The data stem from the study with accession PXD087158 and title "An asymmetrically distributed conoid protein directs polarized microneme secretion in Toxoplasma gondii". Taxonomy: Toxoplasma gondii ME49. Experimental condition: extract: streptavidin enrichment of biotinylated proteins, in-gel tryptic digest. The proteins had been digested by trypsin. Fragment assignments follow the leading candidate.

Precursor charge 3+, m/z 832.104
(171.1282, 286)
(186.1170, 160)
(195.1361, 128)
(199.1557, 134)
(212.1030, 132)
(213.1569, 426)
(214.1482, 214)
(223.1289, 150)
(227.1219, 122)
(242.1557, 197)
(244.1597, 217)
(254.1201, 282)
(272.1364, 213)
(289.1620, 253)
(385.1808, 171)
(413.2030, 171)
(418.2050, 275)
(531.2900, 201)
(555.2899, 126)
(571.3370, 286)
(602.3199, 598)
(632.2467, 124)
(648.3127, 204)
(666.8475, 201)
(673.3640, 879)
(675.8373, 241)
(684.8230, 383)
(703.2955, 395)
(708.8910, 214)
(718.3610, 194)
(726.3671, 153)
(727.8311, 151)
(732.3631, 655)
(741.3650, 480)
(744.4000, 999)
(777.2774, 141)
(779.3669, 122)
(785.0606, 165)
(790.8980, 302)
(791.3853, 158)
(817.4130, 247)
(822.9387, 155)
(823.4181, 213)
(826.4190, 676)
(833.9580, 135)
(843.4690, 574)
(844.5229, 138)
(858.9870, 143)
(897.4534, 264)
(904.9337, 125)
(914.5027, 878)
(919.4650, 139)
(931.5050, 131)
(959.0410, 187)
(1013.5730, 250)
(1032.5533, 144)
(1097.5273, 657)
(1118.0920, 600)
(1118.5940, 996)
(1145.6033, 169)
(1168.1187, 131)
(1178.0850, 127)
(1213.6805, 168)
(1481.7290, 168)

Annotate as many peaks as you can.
[(289.1620, "y2 +NR"), (418.2050, "y3 +E"), (531.2900, "y4 +L"), (602.3199, "y5 +A"), (673.3640, "y6 +A"), (744.4000, "y7 +A"), (843.4690, "y8 +V"), (914.5027, "y9 +A"), (1013.5730, "y10 +V"), (1213.6805, "y12 +SL"), (703.2955, "b7"), (1097.5273, "b11"), (684.8230, "b14^2 +PSS"), (1481.7290, "b15 +L"), (741.3650, "b15^2"), (790.8980, "b16^2 +V"), (826.4190, "b17^2 +A"), (272.1364, "y2-NH3"), (732.3631, "b15-H2O^2"), (817.4130, "b17-H2O^2")]

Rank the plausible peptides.
DGETGSRPPSLPSSLVAVAAALENR (confidence 99%)

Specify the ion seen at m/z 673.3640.
m/z 673.3640 is labelled y6, which refers to the last 6 residues (AALENR), charge 1+.

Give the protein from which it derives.
Endonuclease/exonuclease/phosphatase family protein (TGME49_288800, S8GHE5), residues 251 to 275.